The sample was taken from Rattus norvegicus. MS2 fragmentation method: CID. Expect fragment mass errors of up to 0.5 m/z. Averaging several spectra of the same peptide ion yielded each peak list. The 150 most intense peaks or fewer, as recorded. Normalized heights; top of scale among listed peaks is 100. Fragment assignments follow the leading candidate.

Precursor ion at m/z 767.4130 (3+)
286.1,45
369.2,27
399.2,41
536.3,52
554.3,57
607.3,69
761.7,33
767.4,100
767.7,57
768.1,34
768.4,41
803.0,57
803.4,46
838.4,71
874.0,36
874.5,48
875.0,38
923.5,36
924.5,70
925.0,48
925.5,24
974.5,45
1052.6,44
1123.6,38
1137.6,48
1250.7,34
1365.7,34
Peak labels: 554.3 is b5, 607.3 is b6-H2O, 761.7 is precursor-H2O^3+, 803.0 is y15^2+, 838.4 is y16^2+, 874.0 is y17^2+, 923.5 is y8, 924.5 is y18^2+, 1052.6 is y9, 1123.6 is y10, 1365.7 is y12
Peptide candidates:
#1 Q[Gln->pyro-Glu]DLLTAAPAAEIAEGLNLHTIR - 0.90
Mods: cyclisation to pyroglutamate on Q1
Chemical formula: C101H166N28O33
Theoretical neutral mass: 2299.2172 Da
Cleavages seen: 8 of 21
Organism: Rattus norvegicus
Residues the ladder does not order: Q1-L4, P8-A10, E11-I12, G15-R22